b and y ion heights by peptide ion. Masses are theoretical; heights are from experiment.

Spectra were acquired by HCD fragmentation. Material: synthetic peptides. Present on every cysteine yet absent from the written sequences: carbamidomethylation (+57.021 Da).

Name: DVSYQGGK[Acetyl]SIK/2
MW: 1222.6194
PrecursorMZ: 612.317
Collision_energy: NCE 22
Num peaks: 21
147.113 12 y1
215.103 59 b2
260.197 4 y2
302.135 32 b3
347.229 14 y3
380.222 14 y7^2+
461.753 22 y8^2+
465.198 8 b4
505.269 100 y9^2+
517.334 3 y4
554.803 4 y10^2+
574.356 11 y5
593.257 14 b5
631.377 92 y6
650.278 4 b6
759.436 74 y7
877.405 5 b8
922.499 32 y8
964.437 2 b9
1009.531 83 y9
1077.521 3 b10

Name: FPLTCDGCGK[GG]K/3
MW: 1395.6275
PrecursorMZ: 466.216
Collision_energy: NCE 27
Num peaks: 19
147.113 66 y1
195.129 9 y2^2+
245.128 63 b2
303.655 44 y4^2+
358.213 32 b3
389.251 100 y2
446.272 63 y3
459.260 54 b4
469.695 20 y7^2+
576.760 18 y9^2+
606.303 82 y4
619.291 33 b5
625.287 59 y10^2+
663.324 43 y5
734.318 44 b6
778.351 29 y6
791.339 23 b7
938.382 16 y7
1039.430 21 y8

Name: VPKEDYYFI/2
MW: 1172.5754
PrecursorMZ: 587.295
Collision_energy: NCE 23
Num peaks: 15
132.102 32 y1
197.128 3 b2
279.170 68 y2
325.223 1 b3
442.234 3 y3
448.213 12 b7^2+
521.748 38 b8^2+
537.761 34 y8^2+
569.293 3 b5
605.297 1 y4
732.356 12 b6
895.420 100 b7
977.461 8 y7
1042.488 60 b8
1074.514 20 y8

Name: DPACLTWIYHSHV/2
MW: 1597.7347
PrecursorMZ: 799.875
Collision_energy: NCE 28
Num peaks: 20
213.087 35 b2
255.145 31 y2
284.124 48 b3
342.177 25 y3
444.155 60 b4
479.236 42 y4
557.239 44 b5
642.299 65 y5
658.286 50 b6
693.835 15 y11^2+
741.335 21 b12^2+
742.361 85 y12^2+
755.383 44 y6
844.366 15 b7
941.463 67 y7
957.450 19 b8
1042.510 100 y8
1155.595 48 y9
1315.625 29 y10
1386.662 10 y11

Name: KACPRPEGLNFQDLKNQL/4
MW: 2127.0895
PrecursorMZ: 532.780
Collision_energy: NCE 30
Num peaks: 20
132.102 9 y1
360.170 1 b3
374.203 2 y3
420.213 2 b7^2+
424.217 3 b11^3+
448.724 18 b8^2+
502.298 7 y4
505.266 26 b9^2+
562.287 100 b10^2+
613.324 2 b5
615.382 5 y5
623.653 5 b16^3+
635.822 24 b11^2+
645.346 2 y11^2+
666.339 4 b17^3+
699.851 2 b12^2+
730.409 13 y6
757.364 10 b13^2+
813.906 5 b14^2+
858.468 1 y7

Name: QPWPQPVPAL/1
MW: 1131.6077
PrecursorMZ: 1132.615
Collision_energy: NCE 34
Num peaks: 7
226.119 100 b2
300.192 63 y3
412.198 40 b3
496.313 17 y5
509.251 32 b4
721.424 15 y7
907.504 12 y8

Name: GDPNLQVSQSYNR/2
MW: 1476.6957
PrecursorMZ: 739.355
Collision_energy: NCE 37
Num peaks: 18
173.056 2 b2
175.119 14 y1
270.108 2 b3
289.162 6 y2
384.151 8 b4
452.225 11 y3
497.235 19 b5
539.257 19 y4
625.294 4 b6
653.331 3 y11^2+
667.316 13 y5
724.362 3 b7
754.348 100 y6
853.416 85 y7
981.475 79 y8
1094.559 35 y9
1208.602 17 y10
1305.655 3 y11